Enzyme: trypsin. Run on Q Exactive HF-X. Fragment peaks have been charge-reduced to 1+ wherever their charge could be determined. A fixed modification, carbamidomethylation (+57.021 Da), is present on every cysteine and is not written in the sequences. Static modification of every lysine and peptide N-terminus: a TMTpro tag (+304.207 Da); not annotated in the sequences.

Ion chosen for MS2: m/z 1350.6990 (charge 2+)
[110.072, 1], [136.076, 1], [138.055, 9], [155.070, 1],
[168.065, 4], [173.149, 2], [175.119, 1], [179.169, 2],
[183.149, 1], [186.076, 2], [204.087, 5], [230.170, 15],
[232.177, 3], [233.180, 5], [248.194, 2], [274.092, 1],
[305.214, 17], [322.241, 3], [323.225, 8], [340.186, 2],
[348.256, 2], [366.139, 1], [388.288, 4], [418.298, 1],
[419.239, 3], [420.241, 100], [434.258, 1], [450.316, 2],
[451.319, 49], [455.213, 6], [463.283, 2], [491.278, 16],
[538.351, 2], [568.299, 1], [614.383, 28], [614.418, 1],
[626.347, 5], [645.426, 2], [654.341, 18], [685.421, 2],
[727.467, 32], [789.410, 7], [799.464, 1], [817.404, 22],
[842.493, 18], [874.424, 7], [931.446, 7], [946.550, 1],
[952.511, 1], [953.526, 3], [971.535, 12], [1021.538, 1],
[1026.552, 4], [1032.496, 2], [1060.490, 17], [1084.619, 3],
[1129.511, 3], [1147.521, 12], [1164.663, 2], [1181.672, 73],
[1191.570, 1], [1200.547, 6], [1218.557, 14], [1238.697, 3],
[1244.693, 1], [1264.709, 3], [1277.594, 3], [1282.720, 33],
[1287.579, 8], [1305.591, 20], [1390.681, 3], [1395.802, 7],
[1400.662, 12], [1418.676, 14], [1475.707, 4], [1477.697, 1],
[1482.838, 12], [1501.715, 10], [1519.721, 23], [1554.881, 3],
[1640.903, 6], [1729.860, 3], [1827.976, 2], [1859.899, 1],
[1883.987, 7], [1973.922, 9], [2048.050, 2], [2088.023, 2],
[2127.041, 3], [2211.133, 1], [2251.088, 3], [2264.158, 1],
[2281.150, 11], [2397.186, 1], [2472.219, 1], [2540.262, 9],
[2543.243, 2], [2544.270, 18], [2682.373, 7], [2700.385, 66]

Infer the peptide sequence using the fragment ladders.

For precursor m/z 1350.6990 and charge 2+: neutral mass 2699.383 Da.

y series read C-terminus first; origin at water plus a proton (19.018):
y1 451.319: +432.301 = K(+304.21)
y2 614.383: +163.064 = Y
y3 727.467: +113.084 = L/I
y4 842.493: +115.026 = D
y5 971.535: +129.042 = E
y6 1084.619: +113.084 = L/I
y7 1181.672: +97.053 = P
y8 1282.720: +101.048 = T
y9 1395.802: +113.082 = L/I
y10 1482.838: +87.036 = S
y12 1640.903: +158.065 = a gap (could be A + S, or G + T, in either order)
y 1883.987: +243.084 = a gap (could be D + Q, or E + N, or G + W, in either order)
y 2281.150: +397.163 = residues not identified by this step
Remaining mass between the last y ion and MH+: 419.24 = a mass that would fit D, after taking off the terminal +304.21

b series | from N-terminus | start H+ (1.007):
b1 420.241: +419.234 = a mass that would fit D, after taking off the terminal +304.21
b2 491.278: +71.037 = A
b3 654.341: +163.063 = Y
b4 817.404: +163.063 = Y
b5 874.424: +57.020 = G
b6 931.446: +57.022 = G
b7 1060.490: +129.044 = E
b8 1147.521: +87.031 = S
b9 1218.557: +71.036 = A
b10 1305.591: +87.034 = S
b11 1418.676: +113.085 = L/I
b12 1519.721: +101.045 = T
b14 1729.860: +210.139 = a gap (could be L/I + P, in either order)
b16 1973.922: +244.062 = a gap (could be D + E, in either order)
Remainder from the last b ion to MH+ minus water: 708.46 = residues not identified by this step

So far the sequence reads [419.234]AYYGGESASLTPLEDLYK, with masses in place of the unread parts. Any L could be I.

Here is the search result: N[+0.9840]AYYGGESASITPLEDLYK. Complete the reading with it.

- [+304.2071]-N[+0.9840]: calculated 419.234, observed 419.234
The whole peptide comes to 2699.383 Da, against 2699.383 measured.

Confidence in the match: confident, 99%
Peak assignments:
- 420.241: b1
- 1181.672: y7
- 2700.385: prec
- 451.319: y1
- 1282.720: y8
- 727.467: y3
- 614.383: y2
- 1519.721: b12
- 817.404: b4
- 1305.591: b10
- 842.493: y4
- 654.341: b3
- 1060.490: b7
- 305.214: whole tag
- 491.278: b2
- 1218.557: b9
- 1418.676: b11
- 1482.838: y10
- 1147.521: b8
- 1400.662: b11-18
- 971.535: y5
- 2281.150: y18
- 1501.715: b12-18
- 1973.922: b16
- 1287.579: b10-18
- 874.424: b5
- 1883.987: y15
- 789.410: a4
- 1395.802: y9
- 931.446: b6
- 1640.903: y12
- 1200.547: b9-18
- 455.213: internal PLED
- 626.347: a3
- 953.526: y5-18
- 1277.594: a10
- 1390.681: a11
- 1264.709: y8-18
- 1729.860: b14
- 1084.619: y6
- 1129.511: b8-18
- 1032.496: a7
- 340.186: internal PLE
- 463.283: a2
- 568.299: internal PLEDL
- 136.076: imm Y